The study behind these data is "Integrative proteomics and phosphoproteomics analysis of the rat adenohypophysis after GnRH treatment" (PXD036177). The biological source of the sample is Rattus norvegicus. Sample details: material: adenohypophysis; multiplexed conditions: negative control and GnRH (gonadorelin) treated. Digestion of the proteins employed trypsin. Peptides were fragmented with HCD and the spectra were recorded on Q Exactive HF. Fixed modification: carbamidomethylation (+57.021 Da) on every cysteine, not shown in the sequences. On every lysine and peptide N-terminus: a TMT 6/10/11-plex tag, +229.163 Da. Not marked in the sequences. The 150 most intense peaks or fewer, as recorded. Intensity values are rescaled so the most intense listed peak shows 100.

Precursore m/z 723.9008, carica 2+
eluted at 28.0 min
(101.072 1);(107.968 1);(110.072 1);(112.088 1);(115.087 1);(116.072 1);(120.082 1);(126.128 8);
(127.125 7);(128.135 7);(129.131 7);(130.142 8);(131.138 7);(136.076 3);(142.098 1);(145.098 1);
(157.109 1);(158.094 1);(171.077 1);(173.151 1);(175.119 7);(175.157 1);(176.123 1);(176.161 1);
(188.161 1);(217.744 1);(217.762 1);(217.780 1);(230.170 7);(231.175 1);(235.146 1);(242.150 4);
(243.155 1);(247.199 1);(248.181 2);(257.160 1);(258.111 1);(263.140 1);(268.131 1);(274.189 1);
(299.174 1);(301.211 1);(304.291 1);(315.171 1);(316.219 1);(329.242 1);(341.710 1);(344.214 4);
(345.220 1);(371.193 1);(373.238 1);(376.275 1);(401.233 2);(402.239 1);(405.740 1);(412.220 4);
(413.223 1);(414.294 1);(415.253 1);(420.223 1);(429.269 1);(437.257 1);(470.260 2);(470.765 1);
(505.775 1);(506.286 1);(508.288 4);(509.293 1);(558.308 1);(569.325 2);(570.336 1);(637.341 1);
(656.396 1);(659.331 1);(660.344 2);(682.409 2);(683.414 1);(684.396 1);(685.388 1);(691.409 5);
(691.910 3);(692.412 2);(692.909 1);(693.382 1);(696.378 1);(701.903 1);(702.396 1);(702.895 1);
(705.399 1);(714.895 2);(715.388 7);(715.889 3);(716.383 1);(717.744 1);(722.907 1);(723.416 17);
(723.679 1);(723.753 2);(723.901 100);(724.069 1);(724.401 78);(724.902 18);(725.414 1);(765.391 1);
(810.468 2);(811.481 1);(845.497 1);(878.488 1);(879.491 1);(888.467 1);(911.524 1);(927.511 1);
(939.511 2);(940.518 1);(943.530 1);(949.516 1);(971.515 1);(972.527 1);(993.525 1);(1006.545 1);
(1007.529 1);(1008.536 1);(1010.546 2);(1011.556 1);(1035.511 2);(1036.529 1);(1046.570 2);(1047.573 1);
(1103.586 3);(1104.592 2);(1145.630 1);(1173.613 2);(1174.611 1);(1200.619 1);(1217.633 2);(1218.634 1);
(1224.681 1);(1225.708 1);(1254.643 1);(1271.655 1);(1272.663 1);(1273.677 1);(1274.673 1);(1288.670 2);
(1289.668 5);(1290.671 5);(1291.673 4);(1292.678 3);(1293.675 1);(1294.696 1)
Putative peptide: NGPALQEAYVR
Certainty: very strong
Modifications: only the fixed ones; Formula: C61[13C]4H104N17[15N]O19; Explained intensity: 75%; Cleavages seen: 10 of 10; Source protein: Drebrin-like protein (Dbnl, Q9JHL4); Protein positions: 8-18; Measured neutral mass: 1445.787 Da; Residues whose order the peaks leave open: none
Explained peaks:
175.119  y1
274.189  y2
437.257  y3
508.288  y4
765.391  y6
949.516  y8
1046.570  y9
1103.586  y10
344.214  b1
401.233  b2
569.325  b4
682.409  b5
810.468  b6
939.511  b7
1010.546  b8
1173.613  b9
157.109  y1-18
158.094  y1-17
257.160  y2-17
420.223  y3-17
993.525  b8-17
316.219  a1
373.238  a2
714.895  precursor-18^2
715.388  precursor-17^2
723.901  precursor^2
235.146  YV-28 internal
242.150  LQ internal
258.111  QE internal
263.140  YV internal
371.193  LQE internal
101.072  immonium Q
112.088  immonium R-17
136.076  immonium Y
230.170  tag ion
126.128  tag reporter
127.125  tag reporter
128.135  tag reporter
129.131  tag reporter
130.142  tag reporter
131.138  tag reporter
176.123  y1 13C
231.175  tag ion 13C
243.155  LQ internal 13C
345.220  b1 13C
402.239  b2 13C
509.293  y4 13C
683.414  b5 13C
715.889  precursor-17^2 13C
724.401  precursor^2 13C
724.902  precursor^2 13C2
940.518  b7 13C
1011.556  b8 13C
1047.573  y9 13C
1104.592  y10 13C
1174.611  b9 13C